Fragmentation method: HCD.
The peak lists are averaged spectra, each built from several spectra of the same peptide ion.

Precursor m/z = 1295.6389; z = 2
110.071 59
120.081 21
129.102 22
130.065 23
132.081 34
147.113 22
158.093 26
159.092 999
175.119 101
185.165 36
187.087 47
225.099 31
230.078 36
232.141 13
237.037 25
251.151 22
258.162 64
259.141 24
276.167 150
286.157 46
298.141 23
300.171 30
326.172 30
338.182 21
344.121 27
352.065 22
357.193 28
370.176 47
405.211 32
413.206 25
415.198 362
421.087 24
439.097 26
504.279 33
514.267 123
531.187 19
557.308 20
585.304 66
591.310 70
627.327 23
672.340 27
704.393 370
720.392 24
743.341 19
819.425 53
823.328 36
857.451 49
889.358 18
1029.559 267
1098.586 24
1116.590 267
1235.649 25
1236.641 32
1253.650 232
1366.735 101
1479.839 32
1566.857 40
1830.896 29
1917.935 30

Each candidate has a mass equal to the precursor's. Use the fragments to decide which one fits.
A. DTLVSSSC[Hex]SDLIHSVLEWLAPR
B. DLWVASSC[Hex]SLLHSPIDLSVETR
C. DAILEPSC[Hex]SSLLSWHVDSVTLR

B: DLWVASSC[Hex]SLLHSPIDLSVETR.

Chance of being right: 99%
Peak identities: 159.092: imm(W), 704.393: y6, 415.198: b3, 1029.559: y9, 1116.590: y10, 1253.650: y11, 276.167: y2, 514.267: b4, 1366.735: y12, 175.119: y1, 591.310: y5, 585.304: b5, 258.162: WV-CO internal, 110.071: imm(H), 819.425: y7, 286.157: WV internal, 1566.857: y14, 504.279: y4, 405.211: y3, 1236.641: y11-H2O 13C, 225.099: HS internal, 326.172: PID internal, 300.171: LW internal, 357.193: WVA internal, 672.340: b6, 158.093: y1-NH3, 413.206: SPID internal, 1235.649: y11-H2O, 1098.586: y10-H2O, 259.141: y2-NH3, 627.327: y11++, 251.151: LH internal, 338.182: LHS internal, 557.308: a5